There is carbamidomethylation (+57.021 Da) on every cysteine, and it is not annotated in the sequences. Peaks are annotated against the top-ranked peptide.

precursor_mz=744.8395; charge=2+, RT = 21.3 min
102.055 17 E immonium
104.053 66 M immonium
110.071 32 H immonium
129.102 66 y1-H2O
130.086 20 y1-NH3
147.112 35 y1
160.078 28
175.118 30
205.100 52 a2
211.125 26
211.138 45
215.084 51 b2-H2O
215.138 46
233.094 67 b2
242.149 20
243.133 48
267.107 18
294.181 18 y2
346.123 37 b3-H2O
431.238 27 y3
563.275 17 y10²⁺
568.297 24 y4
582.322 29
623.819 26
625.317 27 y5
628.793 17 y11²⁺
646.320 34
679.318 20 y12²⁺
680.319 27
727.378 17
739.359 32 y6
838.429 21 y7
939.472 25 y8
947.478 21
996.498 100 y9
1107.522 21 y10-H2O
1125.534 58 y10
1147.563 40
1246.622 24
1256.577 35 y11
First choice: MTMEGTVNGHHFK
Est. probability: 99%
Calculated monoisotopic mass: 1487.6650 Da
Cleavages seen: 12 of 12
Measured neutral mass: 1487.664 Da
Stretches of unproven order: none

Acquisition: The specimen is from Actinia fragacea. Sample details: material: nematocysts; extract: SDT buffer protein extract, trypsin digest. The digesting enzyme was trypsin. Acquisition was done on Q Exactive HF.